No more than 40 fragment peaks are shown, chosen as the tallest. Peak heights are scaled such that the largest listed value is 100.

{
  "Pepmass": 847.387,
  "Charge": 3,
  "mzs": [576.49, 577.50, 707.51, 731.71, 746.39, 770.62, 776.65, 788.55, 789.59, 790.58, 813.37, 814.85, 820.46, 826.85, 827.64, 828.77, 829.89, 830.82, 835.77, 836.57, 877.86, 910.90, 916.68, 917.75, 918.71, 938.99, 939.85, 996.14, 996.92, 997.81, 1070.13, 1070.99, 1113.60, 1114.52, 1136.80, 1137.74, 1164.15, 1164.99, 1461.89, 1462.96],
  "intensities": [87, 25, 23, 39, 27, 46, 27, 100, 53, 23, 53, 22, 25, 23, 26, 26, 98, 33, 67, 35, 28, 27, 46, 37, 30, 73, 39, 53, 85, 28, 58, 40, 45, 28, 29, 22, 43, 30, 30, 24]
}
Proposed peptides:
#1 VDASGYNPTWEAIGYAGPDPNSMK (prob. 90%)
Modified residues: none; Calculated monoisotopic mass: 2539.1326 Da; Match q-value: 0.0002; Residues whose order the peaks leave open: V1-N7, P8-I13, A16-G17, P18-D19, P20-K24
Peak annotations: 576.49 (y5), 577.50 (y5 isotope), 707.51 (b7), 731.71 (b14(2+)), 776.65 (a8), 788.55 (y7), 789.59 (y7 isotope), 827.64 (y8-18), 916.68 (y9), 1136.80 (y11), 1137.74 (y11 isotope), 1461.89 (b14), 1462.96 (b14 isotope)

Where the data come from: This sample is of Selaginella moellendorffii origin. Conditions of this sample: run type: fraction series; material: green tissue; extract: native protein extract, size exclusion chromatography; fraction: SEC fraction 23. The digestion used trypsin. Spectrometer: Orbitrap Fusion Lumos. Fragment m/z values are accurate only to about 0.5.